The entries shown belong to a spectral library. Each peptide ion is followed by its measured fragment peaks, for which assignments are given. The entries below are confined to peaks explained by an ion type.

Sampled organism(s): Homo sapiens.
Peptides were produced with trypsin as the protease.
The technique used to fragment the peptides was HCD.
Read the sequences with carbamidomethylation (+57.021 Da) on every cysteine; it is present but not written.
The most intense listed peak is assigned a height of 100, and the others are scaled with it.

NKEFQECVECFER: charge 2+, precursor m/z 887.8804
120.080 9 immonium F
175.119 29 y1
225.134 8 b2-H2O
226.118 45 b2-NH3
243.145 45 b2
249.123 6 EF-CO internal
258.109 4 QE internal
259.108 3 EF-H2O internal
276.134 7 FQ internal
277.118 4 EF internal
304.162 6 y2
354.177 31 b3-H2O
355.161 18 b3-NH3
372.187 57 b3
387.165 4 EFQ-H2O internal
405.178 4 EFQ internal
451.229 7 y3
519.256 12 b4
594.234 4 y4-NH3
611.260 30 y4
723.274 5 y5-NH3
740.302 24 y5
830.863 5 y12++
839.367 16 y6
879.365 3 prec-NH3++
879.862 4 prec-NH3++ 13C
999.401 38 y7
1110.433 7 y8-H2O
1111.421 4 y8-NH3
1128.443 56 y8
1238.493 5 y9-H2O
1239.478 17 y9-NH3
1256.502 50 y9
1403.569 100 y10
1514.600 10 y11-H2O
1515.593 10 y11-NH3
1532.613 60 y11
Certainty: high